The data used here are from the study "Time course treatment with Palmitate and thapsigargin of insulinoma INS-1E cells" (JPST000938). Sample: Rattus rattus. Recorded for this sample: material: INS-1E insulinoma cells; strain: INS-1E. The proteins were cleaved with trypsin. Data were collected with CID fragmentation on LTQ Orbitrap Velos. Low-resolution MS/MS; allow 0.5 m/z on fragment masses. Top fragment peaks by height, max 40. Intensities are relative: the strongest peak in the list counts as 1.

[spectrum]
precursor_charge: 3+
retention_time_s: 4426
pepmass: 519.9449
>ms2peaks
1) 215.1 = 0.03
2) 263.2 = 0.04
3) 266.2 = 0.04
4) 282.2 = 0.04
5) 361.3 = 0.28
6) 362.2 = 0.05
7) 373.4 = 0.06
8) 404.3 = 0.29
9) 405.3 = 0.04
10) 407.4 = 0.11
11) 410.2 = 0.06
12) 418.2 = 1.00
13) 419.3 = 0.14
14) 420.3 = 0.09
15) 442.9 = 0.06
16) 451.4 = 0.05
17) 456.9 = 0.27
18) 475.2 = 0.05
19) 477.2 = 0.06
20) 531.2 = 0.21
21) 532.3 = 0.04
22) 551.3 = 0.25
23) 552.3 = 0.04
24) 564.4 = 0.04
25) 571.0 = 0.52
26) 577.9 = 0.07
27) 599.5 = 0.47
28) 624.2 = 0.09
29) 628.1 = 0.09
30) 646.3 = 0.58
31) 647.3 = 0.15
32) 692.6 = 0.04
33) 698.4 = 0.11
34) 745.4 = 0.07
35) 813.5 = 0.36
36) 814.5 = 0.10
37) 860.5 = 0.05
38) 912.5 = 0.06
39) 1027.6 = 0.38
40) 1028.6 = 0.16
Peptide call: [iTRAQ8plex]-VFFDVDIGGER [secure, 99%]
Formula: C64[13C]7H108N17[15N]O21
Mass error: -0.8 ppm
Share of listed intensity explained: 91%
Bonds covered: 10 of 10
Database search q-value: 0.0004
Precursor neutral mass: 1556.813 Da
Residues whose order the peaks leave open: none
Explained peaks:
* 418.2 = y4
* 646.3 = y6
* 571.0 = b7 2+
* 599.5 = b8 2+
* 1027.6 = b6
* 813.5 = b4
* 404.3 = b1
* 361.3 = y3
* 456.9 = b5 2+
* 551.3 = b2
* 531.2 = y5
* 1028.6 = b6 isotope
* 647.3 = y6 isotope
* 419.3 = y4 isotope
* 698.4 = b3
* 407.4 = b4 2+
* 814.5 = b4 isotope
* 628.1 = b9 2+
* 577.9 = y10 2+
* 745.4 = y7
* 373.4 = y7 2+
* 912.5 = b5
* 362.2 = y3 isotope
* 860.5 = y8
* 692.6 = b10 2+
* 266.2 = y5 2+
* 552.3 = b2 isotope
* 532.3 = y5 isotope
* 405.3 = b1 isotope